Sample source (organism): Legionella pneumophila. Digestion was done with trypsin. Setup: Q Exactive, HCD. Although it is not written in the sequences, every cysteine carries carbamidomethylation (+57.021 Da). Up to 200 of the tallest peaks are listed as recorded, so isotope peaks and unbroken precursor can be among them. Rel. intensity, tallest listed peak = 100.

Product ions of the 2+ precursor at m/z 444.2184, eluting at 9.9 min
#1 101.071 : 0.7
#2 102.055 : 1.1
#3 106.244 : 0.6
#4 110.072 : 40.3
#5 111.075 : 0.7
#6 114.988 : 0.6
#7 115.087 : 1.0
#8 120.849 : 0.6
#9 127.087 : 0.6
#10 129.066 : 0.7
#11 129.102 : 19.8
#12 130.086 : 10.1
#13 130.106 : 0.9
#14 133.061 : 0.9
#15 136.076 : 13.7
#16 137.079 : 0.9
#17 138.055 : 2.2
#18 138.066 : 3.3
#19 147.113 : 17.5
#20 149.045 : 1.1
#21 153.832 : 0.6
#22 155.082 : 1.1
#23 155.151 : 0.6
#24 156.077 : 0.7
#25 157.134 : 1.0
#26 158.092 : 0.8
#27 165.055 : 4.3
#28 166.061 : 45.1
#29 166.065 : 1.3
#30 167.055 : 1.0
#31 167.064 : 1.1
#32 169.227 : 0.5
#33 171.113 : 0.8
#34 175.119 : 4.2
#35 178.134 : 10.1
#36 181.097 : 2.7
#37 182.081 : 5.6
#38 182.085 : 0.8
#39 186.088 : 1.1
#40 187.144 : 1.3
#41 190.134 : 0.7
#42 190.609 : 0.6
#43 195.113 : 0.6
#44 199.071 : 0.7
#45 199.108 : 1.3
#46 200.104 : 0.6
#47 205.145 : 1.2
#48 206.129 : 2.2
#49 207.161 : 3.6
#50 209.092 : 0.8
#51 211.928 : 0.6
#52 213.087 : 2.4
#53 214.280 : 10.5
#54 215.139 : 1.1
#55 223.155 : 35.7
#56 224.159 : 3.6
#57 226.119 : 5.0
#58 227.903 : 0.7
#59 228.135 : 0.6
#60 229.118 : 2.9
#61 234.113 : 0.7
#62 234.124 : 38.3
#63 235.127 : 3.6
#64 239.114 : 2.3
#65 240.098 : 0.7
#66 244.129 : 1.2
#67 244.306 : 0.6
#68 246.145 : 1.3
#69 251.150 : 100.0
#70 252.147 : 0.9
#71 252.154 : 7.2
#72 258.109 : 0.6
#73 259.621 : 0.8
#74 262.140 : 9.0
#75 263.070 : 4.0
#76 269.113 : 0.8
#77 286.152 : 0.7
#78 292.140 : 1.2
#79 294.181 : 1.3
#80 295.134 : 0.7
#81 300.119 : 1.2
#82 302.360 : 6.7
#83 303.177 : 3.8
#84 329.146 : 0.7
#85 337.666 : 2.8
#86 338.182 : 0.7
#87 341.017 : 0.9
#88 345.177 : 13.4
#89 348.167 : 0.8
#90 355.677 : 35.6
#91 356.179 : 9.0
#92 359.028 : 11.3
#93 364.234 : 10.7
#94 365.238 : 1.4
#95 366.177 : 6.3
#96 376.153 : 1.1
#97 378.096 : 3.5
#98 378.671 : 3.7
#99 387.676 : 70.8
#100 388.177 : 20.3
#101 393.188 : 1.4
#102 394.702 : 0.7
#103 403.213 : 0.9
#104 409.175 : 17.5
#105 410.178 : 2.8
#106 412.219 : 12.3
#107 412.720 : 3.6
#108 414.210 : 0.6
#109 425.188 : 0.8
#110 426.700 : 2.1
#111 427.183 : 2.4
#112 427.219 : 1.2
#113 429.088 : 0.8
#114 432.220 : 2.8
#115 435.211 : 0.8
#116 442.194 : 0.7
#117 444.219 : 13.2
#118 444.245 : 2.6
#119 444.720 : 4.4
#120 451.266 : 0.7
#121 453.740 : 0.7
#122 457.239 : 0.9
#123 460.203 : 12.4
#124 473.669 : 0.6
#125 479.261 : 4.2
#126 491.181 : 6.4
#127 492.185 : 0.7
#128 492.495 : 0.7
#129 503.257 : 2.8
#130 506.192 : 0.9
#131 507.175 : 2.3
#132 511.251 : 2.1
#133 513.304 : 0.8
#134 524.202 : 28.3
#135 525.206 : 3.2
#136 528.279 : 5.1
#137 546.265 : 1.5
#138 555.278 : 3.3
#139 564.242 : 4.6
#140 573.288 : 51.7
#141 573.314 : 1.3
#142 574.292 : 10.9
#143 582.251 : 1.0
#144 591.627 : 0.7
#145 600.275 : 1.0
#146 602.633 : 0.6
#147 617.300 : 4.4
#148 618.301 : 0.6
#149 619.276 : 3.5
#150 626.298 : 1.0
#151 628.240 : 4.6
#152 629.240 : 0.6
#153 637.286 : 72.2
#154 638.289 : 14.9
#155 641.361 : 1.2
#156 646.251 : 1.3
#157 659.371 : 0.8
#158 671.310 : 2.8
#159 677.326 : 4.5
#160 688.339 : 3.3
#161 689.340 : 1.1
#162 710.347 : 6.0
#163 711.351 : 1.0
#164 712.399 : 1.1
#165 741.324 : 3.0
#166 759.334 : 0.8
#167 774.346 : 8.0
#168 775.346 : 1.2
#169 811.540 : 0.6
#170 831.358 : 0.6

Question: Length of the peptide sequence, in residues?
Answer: 7 residues.

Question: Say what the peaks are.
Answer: y1 +K at 147.113; y2 +D at 262.140; y3 +M[+15.9949] at 409.175; y4 +D at 524.202; y5 +I at 637.286; y6 +H at 774.346; y6^2 at 387.676; b2 +LH at 251.150; b3 +I at 364.234; b4 +D at 479.261; b5 +M[+15.9949] at 626.298; b6 +D at 741.324; y1-H2O at 129.102; y1-NH3 at 130.086; y2-H2O at 244.129; y3-CH4SO at 345.177; y4-CH4SO at 460.203; y4-H2O at 506.192; y4-NH3 at 507.175; y5-CH4SO at 573.288; y5-H2O at 619.276; y6-CH4SO at 710.347; y6-CH4SO^2 at 355.677; y6-H2O^2 at 378.671; b6-CH4SO at 677.326; a2 at 223.155; a4 at 451.266; precursor-CH4SO^2 at 412.219; precursor-H2O^2 at 435.211; precursor^2 at 444.219; int. ID at 229.118; int. DM[+15.9949] at 263.070; int. HID at 366.177; int. IDM[+15.9949] at 376.153; int. DM[+15.9949]D at 378.096; int. IDM[+15.9949]D at 491.181; Imm-H at 110.072; Imm-H+i at 111.075; y1-H2O+i at 130.106; a2+i at 224.159; b2+i at 252.154; y6-CH4SO^2+i at 356.179; b3+i at 365.238; y6^2+i at 388.177; y3+i at 410.178; precursor-CH4SO^2+i at 412.720; precursor^2+i at 444.720; int. IDM[+15.9949]D+i at 492.185; y4+i at 525.206; y5-CH4SO+i at 574.292; y5+i at 638.289; y6-CH4SO+i at 711.351; y6+i at 775.346

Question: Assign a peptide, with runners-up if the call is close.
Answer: LHIDM[+15.9949]DK
Est. probability: 0.99
Could also be: nothing close

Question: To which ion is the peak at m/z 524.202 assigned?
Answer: At m/z 524.202: y4, corresponding to the last 4 residues (DMDK), charge 1+.

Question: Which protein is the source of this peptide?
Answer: Small ribosomal subunit protein bS16 (rpsP, Q5ZYH3), residues 50 to 56.

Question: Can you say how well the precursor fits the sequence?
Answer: Expected m/z 444.2182; deviation +0.4 ppm.